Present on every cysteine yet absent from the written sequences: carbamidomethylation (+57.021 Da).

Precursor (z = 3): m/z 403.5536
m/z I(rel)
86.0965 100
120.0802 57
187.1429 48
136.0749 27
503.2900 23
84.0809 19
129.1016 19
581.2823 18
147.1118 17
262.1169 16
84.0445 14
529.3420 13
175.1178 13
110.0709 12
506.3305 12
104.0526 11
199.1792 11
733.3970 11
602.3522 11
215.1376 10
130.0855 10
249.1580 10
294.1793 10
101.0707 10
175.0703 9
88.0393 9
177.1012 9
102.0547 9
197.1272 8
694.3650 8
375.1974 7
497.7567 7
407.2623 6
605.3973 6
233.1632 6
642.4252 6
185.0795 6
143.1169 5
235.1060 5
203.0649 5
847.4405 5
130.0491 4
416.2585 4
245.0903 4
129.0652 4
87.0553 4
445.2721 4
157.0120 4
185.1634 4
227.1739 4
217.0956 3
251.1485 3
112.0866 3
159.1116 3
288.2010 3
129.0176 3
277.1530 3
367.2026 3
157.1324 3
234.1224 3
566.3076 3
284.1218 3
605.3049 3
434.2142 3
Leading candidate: TLFNMVAERK
Certainty: 0.99
Mods: none | Molecular formula: C53H89N15O15S | Precursor error: +0.5 ppm | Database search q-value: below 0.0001
Fragment annotation: [(84.0445, "immonium E-H2O"), (84.0809, "immonium K-NH3"), (86.0965, "immonium L/I"), (87.0553, "immonium N"), (102.0547, "immonium E"), (104.0526, "immonium M"), (112.0866, "immonium R-NH3"), (120.0802, "immonium F"), (129.1016, "y1-H2O"), (130.0855, "y1-NH3"), (147.1118, "y1"), (187.1429, "a2"), (197.1272, "b2-H2O"), (215.1376, "b2"), (234.1224, "internal-FN-CO"), (262.1169, "internal-FN"), (367.2026, "y6^2"), (375.1974, "internal-LFN"), (497.7567, "y8^2"), (503.2900, "y4"), (602.3522, "y5"), (733.3970, "y6"), (847.4405, "y7")]

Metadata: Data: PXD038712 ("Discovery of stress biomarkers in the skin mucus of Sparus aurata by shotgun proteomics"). This sample is of Sparus aurata origin. The sample: material: skin mucus; treatment: repeated net-handling. Peptides were generated by digestion with trypsin. The experiment used Q Exactive as its mass spectrometer.